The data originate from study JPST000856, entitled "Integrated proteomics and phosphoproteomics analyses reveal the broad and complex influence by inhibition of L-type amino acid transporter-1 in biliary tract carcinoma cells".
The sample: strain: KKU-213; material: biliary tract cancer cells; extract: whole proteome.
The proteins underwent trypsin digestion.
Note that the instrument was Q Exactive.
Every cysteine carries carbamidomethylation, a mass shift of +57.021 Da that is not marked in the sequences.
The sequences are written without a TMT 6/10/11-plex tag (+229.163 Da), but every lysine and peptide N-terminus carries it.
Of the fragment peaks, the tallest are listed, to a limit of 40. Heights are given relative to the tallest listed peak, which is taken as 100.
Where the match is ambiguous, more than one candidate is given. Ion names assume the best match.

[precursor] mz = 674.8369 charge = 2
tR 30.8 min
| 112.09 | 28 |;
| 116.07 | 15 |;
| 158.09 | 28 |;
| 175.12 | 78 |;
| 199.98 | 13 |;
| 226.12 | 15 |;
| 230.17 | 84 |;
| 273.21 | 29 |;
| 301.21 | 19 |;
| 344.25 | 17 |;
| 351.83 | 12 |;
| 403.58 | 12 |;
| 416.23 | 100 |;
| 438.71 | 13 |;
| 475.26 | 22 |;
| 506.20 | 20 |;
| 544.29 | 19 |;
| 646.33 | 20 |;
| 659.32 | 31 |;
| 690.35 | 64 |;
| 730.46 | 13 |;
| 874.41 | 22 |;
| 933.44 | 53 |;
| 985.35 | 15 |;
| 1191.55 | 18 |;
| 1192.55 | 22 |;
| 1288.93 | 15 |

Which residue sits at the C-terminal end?
R = arginine.

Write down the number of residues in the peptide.
Length: 10 residues.

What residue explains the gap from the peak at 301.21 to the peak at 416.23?
The peaks are 115.02 apart, matching asparagine (N) with deamidation with residue mass 115.03.

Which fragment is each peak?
[(175.12, "y1 +R"), (475.26, "y4 +TAQ"), (690.35, "y6 +TN"), (933.44, "y8 +QD"), (301.21, "b1 +A"), (416.23, "b2 +N(+0.98)"), (544.29, "b3 +Q"), (659.32, "b4 +D"), (874.41, "b6 +TN"), (158.09, "y1-17"), (273.21, "a1"), (112.09, "R-17 immonium"), (230.17, "tag ion")]

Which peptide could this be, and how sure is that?
AN(+0.98)QDTNTAQR
Estimated confidence: firm, 99%
Close rivals: -

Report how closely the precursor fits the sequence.
From the calculated m/z, 674.8364, an error of +0.8 ppm follows.